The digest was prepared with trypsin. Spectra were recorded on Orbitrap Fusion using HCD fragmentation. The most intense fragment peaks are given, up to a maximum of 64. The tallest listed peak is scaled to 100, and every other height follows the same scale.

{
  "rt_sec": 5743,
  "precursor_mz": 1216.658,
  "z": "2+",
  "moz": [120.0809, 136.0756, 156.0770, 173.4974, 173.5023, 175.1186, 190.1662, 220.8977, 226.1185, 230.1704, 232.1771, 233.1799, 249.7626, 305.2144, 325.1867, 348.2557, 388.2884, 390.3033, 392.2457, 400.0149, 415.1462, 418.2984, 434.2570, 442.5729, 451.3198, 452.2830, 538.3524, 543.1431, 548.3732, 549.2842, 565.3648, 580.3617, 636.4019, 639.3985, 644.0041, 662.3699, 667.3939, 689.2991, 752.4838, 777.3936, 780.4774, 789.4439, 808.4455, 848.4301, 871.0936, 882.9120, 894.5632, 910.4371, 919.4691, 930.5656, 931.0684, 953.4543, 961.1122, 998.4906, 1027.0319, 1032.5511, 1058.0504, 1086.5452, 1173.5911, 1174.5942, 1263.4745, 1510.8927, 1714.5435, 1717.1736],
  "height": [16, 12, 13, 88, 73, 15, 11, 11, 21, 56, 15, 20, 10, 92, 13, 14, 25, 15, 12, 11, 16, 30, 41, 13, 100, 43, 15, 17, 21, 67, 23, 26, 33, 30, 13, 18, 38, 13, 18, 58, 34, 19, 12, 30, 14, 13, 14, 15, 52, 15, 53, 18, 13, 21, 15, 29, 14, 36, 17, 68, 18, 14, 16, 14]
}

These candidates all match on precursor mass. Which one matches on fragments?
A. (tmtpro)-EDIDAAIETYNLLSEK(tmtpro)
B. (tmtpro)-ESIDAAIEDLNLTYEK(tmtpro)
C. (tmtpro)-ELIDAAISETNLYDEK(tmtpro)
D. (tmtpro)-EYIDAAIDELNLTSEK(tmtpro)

The answer is A.

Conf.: 0.99
Labelled peaks: 136.08 is imm Y; 305.21 is tag ion; 434.26 is b1; 451.32 is y1; 549.28 is b2; 580.36 is y2; 662.37 is b3; 667.39 is y3; 777.39 is b4; 780.48 is y4; 848.43 is b5; 919.47 is b6; 1032.55 is b7